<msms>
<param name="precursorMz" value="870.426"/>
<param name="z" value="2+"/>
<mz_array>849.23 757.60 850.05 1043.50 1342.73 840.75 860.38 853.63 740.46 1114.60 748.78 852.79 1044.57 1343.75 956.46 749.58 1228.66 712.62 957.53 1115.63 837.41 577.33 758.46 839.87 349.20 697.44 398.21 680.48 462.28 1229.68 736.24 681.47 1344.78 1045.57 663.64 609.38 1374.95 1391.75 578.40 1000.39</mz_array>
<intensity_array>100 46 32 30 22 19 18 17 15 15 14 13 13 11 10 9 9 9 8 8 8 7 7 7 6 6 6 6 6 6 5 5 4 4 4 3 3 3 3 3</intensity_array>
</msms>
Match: LIK[Carbamyl]NNASTDYDLSDK
Certainty: 80%
Alternative assignments: [Carbamyl]-LIKNNASTDYDLSDK, probability 10%
Neutral mass: 1738.837 Da
Annotated peaks under the best match: y13++ at 757.60; y9 at 1043.50; y12 at 1342.73; y6 at 740.46; y10 at 1114.60; y9 isotope at 1044.57; y12 isotope at 1343.75; y8 at 956.46; y11 at 1228.66; y8 isotope at 957.53; y10 isotope at 1115.63; y7-H2O at 837.41; y5 at 577.33; y3 at 349.20; b6 at 697.44; b3 at 398.21; b6-NH3 at 680.48; y4 at 462.28; y11 isotope at 1229.68; b5-NH3 at 609.38; b12 at 1391.75; y5 isotope at 578.40

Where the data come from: The study covers Homo sapiens and Mus musculus. Experimental condition: method: CID, ion trap MS/MS peak list (MaxQuant). For digestion, trypsin was used. Fragment m/z values are accurate only to about 0.5.